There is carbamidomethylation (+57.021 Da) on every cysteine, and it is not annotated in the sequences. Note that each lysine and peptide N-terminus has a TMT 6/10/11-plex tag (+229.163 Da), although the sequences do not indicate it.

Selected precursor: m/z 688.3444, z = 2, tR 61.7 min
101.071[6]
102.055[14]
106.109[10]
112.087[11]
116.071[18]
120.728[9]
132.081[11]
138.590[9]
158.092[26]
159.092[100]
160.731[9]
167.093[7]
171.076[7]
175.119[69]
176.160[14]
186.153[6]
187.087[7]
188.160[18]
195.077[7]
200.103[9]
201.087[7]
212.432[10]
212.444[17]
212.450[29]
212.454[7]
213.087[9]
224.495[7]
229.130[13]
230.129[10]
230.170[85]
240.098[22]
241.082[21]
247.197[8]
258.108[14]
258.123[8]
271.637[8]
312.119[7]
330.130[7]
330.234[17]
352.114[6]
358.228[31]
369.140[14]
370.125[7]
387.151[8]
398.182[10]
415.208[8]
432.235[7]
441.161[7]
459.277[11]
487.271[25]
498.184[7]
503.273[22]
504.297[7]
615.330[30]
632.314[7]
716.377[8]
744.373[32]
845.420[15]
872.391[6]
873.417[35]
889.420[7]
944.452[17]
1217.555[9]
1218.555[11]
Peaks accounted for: 175.119 [y1 +R], 432.235 [y3 +WA], 503.273 [y4 +A], 632.314 [y5 +E], 889.420 [y7 +QE], 358.228 [b1 +Q], 487.271 [b2 +E], 615.330 [b3 +Q], 744.373 [b4 +E], 873.417 [b5 +E], 944.452 [b6 +A], 158.092 [y1-NH3], 229.130 [y2-NH3], 415.208 [y3-NH3], 872.391 [y7-NH3], 330.234 [a1], 459.277 [a2], 716.377 [a4], 845.420 [a5], 201.087 [internal EA], 230.129 [internal AW-CO], 240.098 [internal EQ-H2O], 258.108 [internal EQ], 258.123 [internal AW], 312.119 [internal EEA-H2O], 330.130 [internal EEA], 369.140 [internal EQE-H2O], 387.151 [internal EQE], 101.071 [Imm-Q], 102.055 [Imm-E], 112.087 [Imm-R-NH3], 159.092 [Imm-W], 230.170 [whole tag]
Putative peptide: QEQEEAWAR (0.99)
Chemical formula: C56[13C]4H91N16[15N]O20 | Calculated mass: 1374.6731 Da | Precursor error: +0.8 ppm | Bond coverage: 7 of 8 | Species: Drosophila melanogaster | Observed mass: 1374.674 Da

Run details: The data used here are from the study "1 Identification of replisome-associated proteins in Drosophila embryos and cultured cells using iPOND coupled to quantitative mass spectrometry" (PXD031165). Source organism: Drosophila melanogaster. Conditions of this sample: material: whole embryos; time: 3-5 h after egg laying (post-MZT); extract: iPOND streptavidin pull-down of EdU-labelled nascent chromatin; multiplexed conditions: EdU pulse and thymidine chase replicates. Proteins were digested with trypsin. Fragmented by HCD.